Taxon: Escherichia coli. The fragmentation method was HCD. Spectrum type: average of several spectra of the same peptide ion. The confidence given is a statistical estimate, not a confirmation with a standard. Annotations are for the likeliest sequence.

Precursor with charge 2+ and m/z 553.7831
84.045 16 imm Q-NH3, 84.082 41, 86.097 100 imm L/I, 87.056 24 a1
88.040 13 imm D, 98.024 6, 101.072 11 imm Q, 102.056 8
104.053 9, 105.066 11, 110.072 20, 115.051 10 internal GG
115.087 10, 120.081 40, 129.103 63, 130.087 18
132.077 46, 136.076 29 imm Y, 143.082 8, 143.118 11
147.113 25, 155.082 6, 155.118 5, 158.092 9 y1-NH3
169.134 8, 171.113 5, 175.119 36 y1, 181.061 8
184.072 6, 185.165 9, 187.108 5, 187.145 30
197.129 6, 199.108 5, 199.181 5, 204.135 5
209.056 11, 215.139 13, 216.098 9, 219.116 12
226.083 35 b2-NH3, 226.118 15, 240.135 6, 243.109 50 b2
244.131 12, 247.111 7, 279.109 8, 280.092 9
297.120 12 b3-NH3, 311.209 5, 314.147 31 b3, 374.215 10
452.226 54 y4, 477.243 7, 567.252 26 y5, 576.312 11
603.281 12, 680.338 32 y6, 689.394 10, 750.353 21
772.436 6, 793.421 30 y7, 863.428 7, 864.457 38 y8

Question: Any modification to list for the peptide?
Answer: Nope.

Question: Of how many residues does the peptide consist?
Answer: Peptide length = 10 residues.

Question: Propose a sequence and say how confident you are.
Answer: NQALLDGGYR - 99%

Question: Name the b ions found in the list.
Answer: b2 and b3.